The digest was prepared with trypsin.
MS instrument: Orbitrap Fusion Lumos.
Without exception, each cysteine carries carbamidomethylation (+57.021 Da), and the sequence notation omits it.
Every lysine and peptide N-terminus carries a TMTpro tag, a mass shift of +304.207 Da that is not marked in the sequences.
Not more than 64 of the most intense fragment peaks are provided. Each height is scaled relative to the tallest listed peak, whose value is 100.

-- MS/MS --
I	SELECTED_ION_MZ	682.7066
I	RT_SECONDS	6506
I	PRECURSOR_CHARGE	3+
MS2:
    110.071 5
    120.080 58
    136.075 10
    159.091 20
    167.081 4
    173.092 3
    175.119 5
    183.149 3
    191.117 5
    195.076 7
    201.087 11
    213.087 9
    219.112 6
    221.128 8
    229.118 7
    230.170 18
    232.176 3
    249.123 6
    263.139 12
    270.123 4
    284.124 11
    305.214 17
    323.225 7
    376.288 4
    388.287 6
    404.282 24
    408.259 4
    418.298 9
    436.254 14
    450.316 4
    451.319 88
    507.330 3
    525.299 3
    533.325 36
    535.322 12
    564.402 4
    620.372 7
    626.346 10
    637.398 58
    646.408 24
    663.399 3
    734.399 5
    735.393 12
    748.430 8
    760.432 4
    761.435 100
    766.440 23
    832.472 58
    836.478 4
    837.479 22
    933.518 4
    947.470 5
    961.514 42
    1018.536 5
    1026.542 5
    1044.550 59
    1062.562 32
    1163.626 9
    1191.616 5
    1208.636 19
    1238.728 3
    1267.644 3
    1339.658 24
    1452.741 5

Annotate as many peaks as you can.
y1 = 451.32, y2 = 637.40, y3 = 766.44, y4 = 837.48, b1 = 404.28, b2 = 533.33, b3 = 646.41, b4 = 761.44, b5 = 832.47, b6 = 961.51, b7 = 1062.56, y2-NH3 = 620.37, y3-H2O = 748.43, b7-H2O = 1044.55, b8-H2O = 1191.62, a1 = 376.29, a6 = 933.52, int AE-CO = 173.09, int FA-CO = 191.12, int AE = 201.09, int FA = 219.11, int TF-CO = 221.13, int LD = 229.12, int TF = 249.12, imm. F = 120.08, imm. W = 159.09, tag ion = 305.21

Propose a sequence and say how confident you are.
{"VELDAETFAEWK": 0.99}

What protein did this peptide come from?
Alpha-N-acetylgalactosaminidase (Naga, Q9QWR8), residues 138 to 149.

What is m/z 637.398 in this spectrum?
The signal at m/z 637.398 is annotated y2: the last 2 residues (WK), charge 1+.

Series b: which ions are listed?
b1, b2, b3, b4, b5, b6 and b7.

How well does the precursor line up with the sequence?
Using the theoretical m/z of 682.7062, one obtains an error of +0.6 ppm.